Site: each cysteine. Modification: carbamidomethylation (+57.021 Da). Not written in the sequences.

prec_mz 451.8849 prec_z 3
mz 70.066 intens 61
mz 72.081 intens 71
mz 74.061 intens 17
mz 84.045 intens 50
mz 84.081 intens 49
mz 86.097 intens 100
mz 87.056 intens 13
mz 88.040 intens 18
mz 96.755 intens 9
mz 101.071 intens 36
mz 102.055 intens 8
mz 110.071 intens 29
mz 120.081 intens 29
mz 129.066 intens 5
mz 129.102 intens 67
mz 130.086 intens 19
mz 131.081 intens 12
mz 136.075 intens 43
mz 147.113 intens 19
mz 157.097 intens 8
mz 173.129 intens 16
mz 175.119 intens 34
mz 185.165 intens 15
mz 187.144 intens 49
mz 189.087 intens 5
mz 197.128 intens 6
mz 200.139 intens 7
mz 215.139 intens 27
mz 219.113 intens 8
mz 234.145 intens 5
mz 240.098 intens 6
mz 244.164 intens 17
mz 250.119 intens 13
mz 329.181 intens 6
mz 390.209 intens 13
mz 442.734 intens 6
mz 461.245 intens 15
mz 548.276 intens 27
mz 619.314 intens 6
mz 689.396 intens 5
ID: TLNYDQASANTR
Probability: 99%
Formula: C55H88N18O22
Theoretical neutral mass: 1352.6321 Da
Precursor error: +0.6 ppm
Cleavages seen: 7 of 11
Protein: Lipase domain-containing protein (TRIADDRAFT_57870, B3S1S7)
Location: 107-118
Observed mass: 1352.633 Da
Fragment annotation: 74.061 a1, 84.045 Q-NH3 immonium, 86.097 L/I immonium, 87.056 N immonium, 88.040 D immonium, 101.071 Q immonium, 136.075 Y immonium, 175.119 y1, 187.144 a2, 197.128 b2-H2O, 215.139 b2, 329.181 b3, 390.209 y3, 461.245 y4, 548.276 y5, 619.314 y6

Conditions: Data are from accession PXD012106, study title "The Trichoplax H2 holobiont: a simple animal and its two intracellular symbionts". The sample comes from Trichoplax sp. H2. Sample conditions: material: whole animals. The protease used was trypsin. Acquisition details: instrument Q Exactive, fragmentation HCD.